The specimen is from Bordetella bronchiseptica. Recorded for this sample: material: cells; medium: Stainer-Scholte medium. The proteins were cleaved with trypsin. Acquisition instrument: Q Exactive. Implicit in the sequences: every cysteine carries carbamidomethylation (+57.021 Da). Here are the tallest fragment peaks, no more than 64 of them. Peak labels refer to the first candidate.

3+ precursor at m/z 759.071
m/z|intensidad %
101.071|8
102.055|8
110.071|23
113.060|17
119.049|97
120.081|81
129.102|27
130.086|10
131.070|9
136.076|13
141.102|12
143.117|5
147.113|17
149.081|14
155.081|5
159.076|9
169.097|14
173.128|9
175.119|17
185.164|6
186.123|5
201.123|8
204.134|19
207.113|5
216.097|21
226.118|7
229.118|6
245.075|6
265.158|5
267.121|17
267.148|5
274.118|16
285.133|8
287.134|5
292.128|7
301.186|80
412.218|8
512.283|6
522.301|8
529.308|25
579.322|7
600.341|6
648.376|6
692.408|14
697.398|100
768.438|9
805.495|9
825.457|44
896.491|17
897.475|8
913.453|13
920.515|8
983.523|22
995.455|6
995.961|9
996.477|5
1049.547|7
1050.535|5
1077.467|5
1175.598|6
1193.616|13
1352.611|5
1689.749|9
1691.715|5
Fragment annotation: 175.119 -> y1 +R | 529.308 -> y5 | 265.158 -> y5^2 | 600.341 -> y6 +A | 697.398 -> y7 +P | 768.438 -> y8 +A | 825.457 -> y9 +G | 896.491 -> y10 +A | 983.523 -> y11 +S | 522.301 -> b5 | 579.322 -> b6 +G | 692.408 -> b7 +L | 805.495 -> b8 +I | 920.515 -> b9 +D | 1193.616 -> b12 +ESG | 512.283 -> y5-NH3 | 1175.598 -> b12-H2O | 216.097 -> internal SAG | 226.118 -> internal GAP | 287.134 -> internal SAGA | 102.055 -> Imm-E | 110.071 -> Imm-H
Putative peptide: LASHLGLIDESGVSAGAPAPASVR
Estimated probability: 99%
Could also be: none in contention
Modified residues: none
Molecular formula: C98H163N29O33
Precursor neutral mass: 2274.191 Da
Residues whose order the peaks leave open: L1-L5, E10-G12, P20-V23